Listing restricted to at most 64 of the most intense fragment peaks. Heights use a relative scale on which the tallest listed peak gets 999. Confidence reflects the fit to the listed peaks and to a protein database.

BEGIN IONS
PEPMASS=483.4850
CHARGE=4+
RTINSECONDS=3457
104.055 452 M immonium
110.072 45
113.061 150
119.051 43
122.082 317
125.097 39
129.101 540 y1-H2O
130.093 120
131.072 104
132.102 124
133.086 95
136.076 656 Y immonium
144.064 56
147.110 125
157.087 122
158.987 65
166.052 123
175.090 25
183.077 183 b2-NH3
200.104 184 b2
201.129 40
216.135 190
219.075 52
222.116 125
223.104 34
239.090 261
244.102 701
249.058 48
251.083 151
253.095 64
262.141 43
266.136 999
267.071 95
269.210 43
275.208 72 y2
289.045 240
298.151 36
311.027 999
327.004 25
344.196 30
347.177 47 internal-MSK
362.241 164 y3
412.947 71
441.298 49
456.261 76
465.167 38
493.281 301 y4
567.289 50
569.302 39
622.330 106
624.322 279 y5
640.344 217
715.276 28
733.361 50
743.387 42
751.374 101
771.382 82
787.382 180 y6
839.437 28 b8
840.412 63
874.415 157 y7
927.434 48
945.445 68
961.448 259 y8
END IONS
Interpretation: AQALRDPSMSSYMMSKK
Conf.: secure, 99%
Elemental formula: C80H135N23O26S3
Monoisotopic mass: 1929.9111 Da
Precursor mass error: -0.1 ppm
Bonds covered: 9 of 16
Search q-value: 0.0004
Observed mass: 1929.911 Da

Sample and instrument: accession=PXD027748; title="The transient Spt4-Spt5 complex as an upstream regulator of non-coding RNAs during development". Species of origin: Paramecium tetraurelia. The peptides result from digestion with trypsin. The mass spectrometer used for acquisition was Q Exactive.